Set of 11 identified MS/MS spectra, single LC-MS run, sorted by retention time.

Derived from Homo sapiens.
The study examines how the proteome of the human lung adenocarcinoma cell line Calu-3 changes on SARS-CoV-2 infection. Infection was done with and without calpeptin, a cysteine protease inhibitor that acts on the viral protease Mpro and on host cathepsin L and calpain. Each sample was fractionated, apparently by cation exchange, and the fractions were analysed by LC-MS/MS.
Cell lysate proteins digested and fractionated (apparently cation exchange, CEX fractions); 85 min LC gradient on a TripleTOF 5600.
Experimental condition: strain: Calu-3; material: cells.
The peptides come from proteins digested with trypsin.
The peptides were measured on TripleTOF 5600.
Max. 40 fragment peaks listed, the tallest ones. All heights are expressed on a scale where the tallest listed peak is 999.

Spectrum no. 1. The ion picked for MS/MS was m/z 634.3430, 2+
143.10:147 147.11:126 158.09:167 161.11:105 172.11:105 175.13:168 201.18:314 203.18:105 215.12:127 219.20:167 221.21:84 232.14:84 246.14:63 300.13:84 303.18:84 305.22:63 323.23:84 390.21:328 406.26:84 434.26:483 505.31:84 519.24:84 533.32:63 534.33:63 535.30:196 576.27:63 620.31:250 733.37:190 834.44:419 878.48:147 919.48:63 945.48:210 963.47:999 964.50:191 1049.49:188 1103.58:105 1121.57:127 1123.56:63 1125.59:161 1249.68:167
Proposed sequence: (itraq8)-ETITESAGR - 0.99
Modifications: an iTRAQ 8-plex tag on the N-terminus; Elemental formula: C45[13C]7H90N15[15N]O20; Calculated mass: 1266.6722 Da; Error: -0.6 ppm; Matched intensity: 38%; Bonds covered: 7 of 8
Annotated peaks:
434.26 → b1
834.44 → y8
390.21 → y4
620.31 → y6
535.30 → b2
733.37 → y7
158.09 → y1-NH3
878.48 → b5
232.14 → y2
303.18 → y3
406.26 → a1
519.24 → y5
305.22 → cleaved tag

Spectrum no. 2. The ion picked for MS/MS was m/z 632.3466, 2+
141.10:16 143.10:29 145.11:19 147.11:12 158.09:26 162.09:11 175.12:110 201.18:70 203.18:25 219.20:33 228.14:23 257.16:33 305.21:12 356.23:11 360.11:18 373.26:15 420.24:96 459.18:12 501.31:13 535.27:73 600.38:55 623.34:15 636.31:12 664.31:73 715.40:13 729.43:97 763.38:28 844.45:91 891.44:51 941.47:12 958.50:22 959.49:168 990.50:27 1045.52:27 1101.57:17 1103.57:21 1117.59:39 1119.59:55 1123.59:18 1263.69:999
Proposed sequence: (itraq8)-DDEVQVVR - 0.99
Modifications: an iTRAQ 8-plex tag on the N-terminus; Elemental formula: C46[13C]7H90N15[15N]O19; Calculated mass: 1262.6773 Da; Error: +1.0 ppm; Matched intensity: 73%; Bonds covered: 7 of 7
Annotated peaks:
1263.69 → parent
175.12 → y1
729.43 → y6
420.24 → b1
844.45 → y7
535.27 → b2
664.31 → b3
600.38 → y5
891.44 → b5
257.16 → y2-NH3
763.38 → b4
990.50 → b6
158.09 → y1-NH3
623.34 → parent-H2O 2+
373.26 → y3
501.31 → y4
636.31 → a3
356.23 → y3-NH3

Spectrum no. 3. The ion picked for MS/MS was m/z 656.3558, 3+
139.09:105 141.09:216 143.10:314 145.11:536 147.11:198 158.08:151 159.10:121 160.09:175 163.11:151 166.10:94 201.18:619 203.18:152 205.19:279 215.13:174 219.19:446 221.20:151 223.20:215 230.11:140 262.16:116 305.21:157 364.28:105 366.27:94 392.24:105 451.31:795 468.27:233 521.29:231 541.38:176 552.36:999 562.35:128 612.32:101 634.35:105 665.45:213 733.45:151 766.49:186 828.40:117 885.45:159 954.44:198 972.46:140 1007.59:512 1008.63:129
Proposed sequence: (itraq8)-YSGSEGSTQTLTK(itraq8) - 0.99
Modifications: an iTRAQ 8-plex tag on the N-terminus and an iTRAQ 8-plex tag on K13; Elemental formula: C70[13C]14H139N21[15N]2O30; Calculated mass: 1966.0469 Da; Error: -0.7 ppm; Matched intensity: 33%; Bonds covered: 8 of 12
Annotated peaks:
552.36 → y2
451.31 → y1
468.27 → b1
665.45 → y3
954.44 → b7-H2O
766.49 → y4
305.21 → cleaved tag
972.46 → b7
828.40 → b5
612.32 → b3

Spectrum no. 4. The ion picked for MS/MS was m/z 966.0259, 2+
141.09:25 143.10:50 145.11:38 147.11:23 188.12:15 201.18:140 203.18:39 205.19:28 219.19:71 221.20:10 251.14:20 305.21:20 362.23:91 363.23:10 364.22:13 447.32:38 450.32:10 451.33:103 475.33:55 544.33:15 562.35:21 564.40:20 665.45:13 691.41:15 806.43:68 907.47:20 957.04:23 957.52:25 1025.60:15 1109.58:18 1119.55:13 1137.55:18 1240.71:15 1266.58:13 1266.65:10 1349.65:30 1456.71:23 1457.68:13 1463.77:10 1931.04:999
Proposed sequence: (itraq8)-GLSEDTTEETLK(itraq8) - 0.99
Modifications: an iTRAQ 8-plex tag on the N-terminus and an iTRAQ 8-plex tag on K12; Elemental formula: C68[13C]14H139N19[15N]2O31; Calculated mass: 1930.0356 Da; Error: +0.8 ppm; Matched intensity: 72%; Bonds covered: 9 of 11
Annotated peaks:
1931.04 → parent
451.33 → y1
362.23 → b1
806.43 → b5
475.33 → b2
447.32 → a2
1349.65 → b10-H2O
957.52 → parent-NH3 2+
957.04 → parent-H2O 2+
1456.71 → y10
562.35 → b3
564.40 → y2
907.47 → b6
1137.55 → b8
544.33 → b3-H2O
1119.55 → b8-H2O
665.45 → y3
1266.58 → b9

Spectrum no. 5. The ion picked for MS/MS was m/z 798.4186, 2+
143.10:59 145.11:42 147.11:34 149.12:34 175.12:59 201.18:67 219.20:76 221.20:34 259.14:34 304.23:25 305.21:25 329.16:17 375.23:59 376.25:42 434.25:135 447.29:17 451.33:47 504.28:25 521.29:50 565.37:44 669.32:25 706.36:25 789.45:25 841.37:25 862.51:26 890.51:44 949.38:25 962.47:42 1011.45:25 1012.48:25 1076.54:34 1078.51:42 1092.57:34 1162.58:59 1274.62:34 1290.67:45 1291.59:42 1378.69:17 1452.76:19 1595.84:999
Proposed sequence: (itraq8)-ESLQQMAEVTR - 0.99
Modifications: an iTRAQ 8-plex tag on the N-terminus; Elemental formula: C59[13C]7H114N19[15N]O23S; Calculated mass: 1594.8292 Da; Error: -4.1 ppm; Matched intensity: 61%; Bonds covered: 7 of 10
Annotated peaks:
1595.84 → parent
434.25 → b1
1162.58 → y10
175.12 → y1
375.23 → y3
521.29 → b2
962.47 → y8
259.14 → y2-NH3
1092.57 → b7
305.21 → cleaved tag
504.28 → y4
706.36 → y6

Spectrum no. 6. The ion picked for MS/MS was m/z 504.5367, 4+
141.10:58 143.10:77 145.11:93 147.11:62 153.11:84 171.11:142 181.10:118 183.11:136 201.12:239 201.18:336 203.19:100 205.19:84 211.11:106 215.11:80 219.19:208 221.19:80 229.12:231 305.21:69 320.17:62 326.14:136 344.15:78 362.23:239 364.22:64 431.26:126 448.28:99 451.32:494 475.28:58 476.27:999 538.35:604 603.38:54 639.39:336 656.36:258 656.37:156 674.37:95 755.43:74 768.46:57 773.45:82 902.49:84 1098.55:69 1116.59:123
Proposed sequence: (itraq8)-GNPTVEVDLFTSK(itraq8) - 0.99
Modifications: an iTRAQ 8-plex tag on the N-terminus and an iTRAQ 8-plex tag on K13; Elemental formula: C76[13C]14H147N21[15N]2O28; Calculated mass: 2014.1196 Da; Error: -1.0 ppm; Matched intensity: 64%; Bonds covered: 9 of 12
Annotated peaks:
476.27 → b2
538.35 → y2
451.32 → y1
639.39 → y3
201.12 → int. TV
362.23 → b1
229.12 → int. VE
656.37 → b4-H2O
183.11 → int. TV-H2O
1116.59 → b8
211.11 → int. VE-H2O
448.28 → a2
674.37 → b4
902.49 → b6
773.45 → b5
755.43 → b5-H2O
305.21 → cleaved tag
768.46 → y4-H2O

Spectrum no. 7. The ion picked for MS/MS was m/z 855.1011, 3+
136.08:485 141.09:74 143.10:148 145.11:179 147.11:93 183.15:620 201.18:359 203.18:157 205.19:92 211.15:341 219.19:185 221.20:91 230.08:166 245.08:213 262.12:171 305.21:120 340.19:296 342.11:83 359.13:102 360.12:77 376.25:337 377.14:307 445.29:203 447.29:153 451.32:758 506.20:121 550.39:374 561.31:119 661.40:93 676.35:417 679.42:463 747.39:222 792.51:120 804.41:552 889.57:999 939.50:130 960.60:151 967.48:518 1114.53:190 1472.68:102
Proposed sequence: (itraq8)-AANDAGYFNDEMAPIEVK(itraq8) - 0.99
Modifications: an iTRAQ 8-plex tag on the N-terminus and an iTRAQ 8-plex tag on K18; Elemental formula: C99[13C]14H175N27[15N]2O36S; Calculated mass: 2562.2886 Da; Error: -2.8 ppm; Matched intensity: 66%; Bonds covered: 14 of 17
Annotated peaks:
889.57 → y5
451.32 → y1
804.41 → b6
967.48 → b7
136.08 → immonium Y
679.42 → y3
676.35 → b4
550.39 → y2
376.25 → b1
377.14 → int. FND
340.19 → int. PIE
747.39 → b5
445.29 → y5 2+
1114.53 → b8
230.08 → int. ND
447.29 → b2
960.60 → y6
792.51 → y4
1472.68 → b11

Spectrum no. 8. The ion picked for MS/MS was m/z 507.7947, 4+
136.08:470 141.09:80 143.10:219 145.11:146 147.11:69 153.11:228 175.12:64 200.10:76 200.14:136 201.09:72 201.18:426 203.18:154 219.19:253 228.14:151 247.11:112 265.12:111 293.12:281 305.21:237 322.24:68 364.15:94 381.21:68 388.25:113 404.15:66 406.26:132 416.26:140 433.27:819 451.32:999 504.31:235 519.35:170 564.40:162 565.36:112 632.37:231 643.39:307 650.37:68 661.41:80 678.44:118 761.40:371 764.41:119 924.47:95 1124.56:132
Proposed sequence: (itraq8)-QAQEYEALLNIK(itraq8) - 0.99
Modifications: an iTRAQ 8-plex tag on the N-terminus and an iTRAQ 8-plex tag on K12; Elemental formula: C77[13C]14H150N22[15N]2O27; Calculated mass: 2027.1513 Da; Error: -0.8 ppm; Matched intensity: 52%; Bonds covered: 9 of 11
Annotated peaks:
451.32 → y1
433.27 → b1
136.08 → immonium Y
761.40 → b4
305.21 → cleaved tag
504.31 → b2
632.37 → b3
564.40 → y2
1124.56 → b7
678.44 → y3
924.47 → b5
364.15 → int. YEA
661.41 → y3-NH3
200.10 → int. AQ
201.09 → int. EA

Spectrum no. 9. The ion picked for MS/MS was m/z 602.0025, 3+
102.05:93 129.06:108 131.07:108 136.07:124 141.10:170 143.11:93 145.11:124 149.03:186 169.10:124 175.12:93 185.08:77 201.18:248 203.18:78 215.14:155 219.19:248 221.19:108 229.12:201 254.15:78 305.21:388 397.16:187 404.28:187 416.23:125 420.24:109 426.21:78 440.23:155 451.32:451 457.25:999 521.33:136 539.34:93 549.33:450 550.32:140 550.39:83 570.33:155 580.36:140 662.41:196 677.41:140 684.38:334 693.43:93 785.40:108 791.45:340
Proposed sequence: (itraq8)-PFLELDTNLPANR - 0.99
Modifications: an iTRAQ 8-plex tag on the N-terminus; Elemental formula: C74[13C]7H130N21[15N]O24; Calculated mass: 1802.9834 Da; Error: +1.3 ppm; Matched intensity: 44%; Bonds covered: 7 of 12
Annotated peaks:
457.25 → y4
549.33 → b2
305.21 → cleaved tag
791.45 → b4
684.38 → y6
662.41 → b3
440.23 → y4-NH3
570.33 → y5
521.33 → a2
102.05 → immonium E
175.12 → y1

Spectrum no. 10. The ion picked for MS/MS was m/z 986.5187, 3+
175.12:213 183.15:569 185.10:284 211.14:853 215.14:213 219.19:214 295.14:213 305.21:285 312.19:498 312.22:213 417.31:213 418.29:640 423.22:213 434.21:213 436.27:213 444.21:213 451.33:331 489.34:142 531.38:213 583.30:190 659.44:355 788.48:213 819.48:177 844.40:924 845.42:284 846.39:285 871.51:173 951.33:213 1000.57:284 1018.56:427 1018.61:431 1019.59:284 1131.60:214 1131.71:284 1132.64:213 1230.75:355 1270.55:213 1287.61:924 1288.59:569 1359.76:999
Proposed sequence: (itraq8)-LLQETELVEPLTPSGAMPNQAQMR - 0.90
Modifications: an iTRAQ 8-plex tag on the N-terminus; Elemental formula: C120[13C]7H213N34[15N]O41S2; Calculated mass: 2956.5305 Da; Error: +1.3 ppm; Matched intensity: 47%; Bonds covered: 10 of 23
Annotated peaks:
1359.76 → b9
1287.61 → y12
844.40 → y7
418.29 → b1
312.19 → int. PLT
1018.56 → b6
659.44 → b3
305.21 → cleaved tag
1000.57 → b6-H2O
175.12 → y1
434.21 → y3
531.38 → b2
788.48 → b4
1270.55 → y12-NH3
871.51 → b5-H2O

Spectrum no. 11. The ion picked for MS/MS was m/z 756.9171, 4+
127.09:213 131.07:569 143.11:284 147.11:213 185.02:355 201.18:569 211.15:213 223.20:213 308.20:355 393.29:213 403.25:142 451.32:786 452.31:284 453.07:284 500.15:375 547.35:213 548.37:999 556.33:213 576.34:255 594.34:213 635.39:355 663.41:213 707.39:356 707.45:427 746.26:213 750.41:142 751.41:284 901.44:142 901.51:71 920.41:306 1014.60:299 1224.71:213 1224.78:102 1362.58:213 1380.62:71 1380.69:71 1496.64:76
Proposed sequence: (itraq8)-TSTLPPLPLPPLLPGDDDMDSPK(itraq8) - 0.90
Modifications: an iTRAQ 8-plex tag on the N-terminus and an iTRAQ 8-plex tag on K23; Elemental formula: C122[13C]14H222N30[15N]2O42S; Calculated mass: 3023.6350 Da; Error: +1.4 ppm; Matched intensity: 27%; Bonds covered: 7 of 22
Annotated peaks:
548.37 → y2
451.32 → y1
635.39 → y3
1014.60 → b7
594.34 → b3
901.51 → b6
1380.62 → y10